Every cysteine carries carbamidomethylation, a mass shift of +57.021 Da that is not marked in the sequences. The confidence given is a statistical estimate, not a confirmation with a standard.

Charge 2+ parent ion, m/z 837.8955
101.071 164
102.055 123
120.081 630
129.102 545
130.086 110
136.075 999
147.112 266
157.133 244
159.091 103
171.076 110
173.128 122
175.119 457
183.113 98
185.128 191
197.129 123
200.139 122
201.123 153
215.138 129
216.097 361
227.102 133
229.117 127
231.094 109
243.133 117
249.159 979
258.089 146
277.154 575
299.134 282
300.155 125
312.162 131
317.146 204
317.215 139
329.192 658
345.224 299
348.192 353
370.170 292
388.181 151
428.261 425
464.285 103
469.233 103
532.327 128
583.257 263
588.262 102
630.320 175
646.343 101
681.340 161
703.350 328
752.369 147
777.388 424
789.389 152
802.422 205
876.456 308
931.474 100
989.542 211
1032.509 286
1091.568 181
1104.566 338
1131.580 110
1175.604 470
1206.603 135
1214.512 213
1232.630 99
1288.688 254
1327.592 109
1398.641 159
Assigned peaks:
147.11  y1
317.22  y3
464.29  y4
681.34  y6
752.37  y7
1214.51  y10
1327.59  y11
1398.64  y12
277.15  b2
348.19  b3
129.10  y1-H2O
130.09  y1-NH3
249.16  a2
300.16  internal ALD
102.06  immonium E
120.08  immonium F
136.08  immonium Y
159.09  immonium W
Match: YIALDEW(+31.99)AGCFGIK [85%]
PTMs: dioxidation on W7
Calculated monoisotopic mass: 1673.7759 Da
Mass error: +0.3 ppm
Backbone bonds with an ion: 8 of 13
Protein match: SPARC (SPARC, P09486)
Location: 280-293
Residues whose order the peaks leave open: Y1-I2, D5-W7, G9-C10, G12-I13

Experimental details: organism=Homo sapiens. Sample conditions: material: dental calculus; extract: EDTA demineralization, FASP tryptic digest. Digestion was done with trypsin. The mass spectrometer was Q Exactive HF.